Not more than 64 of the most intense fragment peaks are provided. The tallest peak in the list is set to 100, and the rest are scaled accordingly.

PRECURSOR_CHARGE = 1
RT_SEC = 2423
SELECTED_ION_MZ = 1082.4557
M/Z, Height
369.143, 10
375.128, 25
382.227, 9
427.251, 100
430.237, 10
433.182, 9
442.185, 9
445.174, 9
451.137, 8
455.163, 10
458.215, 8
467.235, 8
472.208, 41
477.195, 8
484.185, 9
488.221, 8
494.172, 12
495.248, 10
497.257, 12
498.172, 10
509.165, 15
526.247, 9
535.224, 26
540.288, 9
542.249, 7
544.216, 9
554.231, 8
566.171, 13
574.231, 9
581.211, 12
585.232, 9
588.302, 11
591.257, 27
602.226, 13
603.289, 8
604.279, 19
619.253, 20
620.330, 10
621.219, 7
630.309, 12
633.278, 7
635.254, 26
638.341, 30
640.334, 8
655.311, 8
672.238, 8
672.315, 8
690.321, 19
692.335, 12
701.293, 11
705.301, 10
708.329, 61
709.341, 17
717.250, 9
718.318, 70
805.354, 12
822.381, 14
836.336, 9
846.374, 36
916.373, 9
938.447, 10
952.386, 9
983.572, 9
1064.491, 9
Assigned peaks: b3 = 375.128, b4-NH3 = 455.163, a5 = 591.257, b5-NH3 = 602.226, b5 = 619.253, y6-H2O = 690.321, b6-NH3 = 701.293, y6 = 708.329, y6 M+1 = 709.341, b6 = 718.318, y7-NH3 = 805.354, y7 = 822.381, b7 = 846.374, b8-NH3 = 916.373
Matches:
* MENPFVQSM (99%)
Modified residues: none | Molecular formula: C46H71N11O15S2 | Calculated monoisotopic mass: 1081.4573 Da | Explained intensity: 34% | Bond coverage: 5 of 8 | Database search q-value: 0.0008 | Observed mass: 1081.448 Da

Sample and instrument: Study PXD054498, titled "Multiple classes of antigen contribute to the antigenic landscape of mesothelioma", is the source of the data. The origin of the sample is Homo sapiens. Sample conditions: material: pleural effusion cells; clinical group: epithelioid malignant pleural mesothelioma; extract: HLA class I peptides (W6/32 immunoprecipitation). Enzyme field: none; sample not digested. The instrument used was Bruker Daltonics timsTOF series.